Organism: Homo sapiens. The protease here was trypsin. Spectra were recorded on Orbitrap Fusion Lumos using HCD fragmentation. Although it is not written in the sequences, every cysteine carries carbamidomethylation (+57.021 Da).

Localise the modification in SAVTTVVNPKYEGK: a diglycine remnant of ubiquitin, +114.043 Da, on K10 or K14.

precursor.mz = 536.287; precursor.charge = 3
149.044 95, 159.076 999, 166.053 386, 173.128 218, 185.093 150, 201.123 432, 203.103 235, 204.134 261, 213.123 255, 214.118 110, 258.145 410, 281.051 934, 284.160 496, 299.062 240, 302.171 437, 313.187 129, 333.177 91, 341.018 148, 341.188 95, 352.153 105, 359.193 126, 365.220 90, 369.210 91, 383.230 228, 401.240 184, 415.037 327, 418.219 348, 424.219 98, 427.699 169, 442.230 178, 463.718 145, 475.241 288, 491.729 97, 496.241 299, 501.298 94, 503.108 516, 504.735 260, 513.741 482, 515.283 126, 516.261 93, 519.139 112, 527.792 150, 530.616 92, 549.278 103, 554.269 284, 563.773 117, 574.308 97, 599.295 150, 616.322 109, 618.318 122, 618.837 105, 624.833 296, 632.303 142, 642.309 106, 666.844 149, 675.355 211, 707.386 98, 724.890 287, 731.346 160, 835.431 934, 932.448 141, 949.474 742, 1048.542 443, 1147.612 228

The modified site is K10, giving SAVTTVVNPK[+114.0429]YEGK. The assignment to K10 agrees with y2 at 204.134, y3 at 333.177 and y4 at 496.241, while the assignment to K14 does not.

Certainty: 99%
Fragment assignments: b2 = 159.076, int. VT-CO = 173.128, int. TT-H2O = 185.093, int. VT = 201.123, int. TT = 203.103, y2 = 204.134, int. VN = 214.118, b3 = 258.145, int. VTT-H2O = 284.160, int. VTT = 302.171, int. VVN = 313.187, y3 = 333.177, b4 = 359.193, int. VTTV = 401.240, y6++ = 418.219, b5-H2O = 442.230, y7++ = 475.241, y4 = 496.241, y8-NH3++ = 516.261, precursor-NH3+++ = 530.616, y9++ = 574.308, y10-NH3++ = 616.322, y10++ = 624.833, int. PK[+114.0429]YE = 632.303, y11-NH3++ = 666.844, y11++ = 675.355, y12++ = 724.890, y6 = 835.431, y7-NH3 = 932.448, y7 = 949.474, y8 = 1048.542, y9 = 1147.612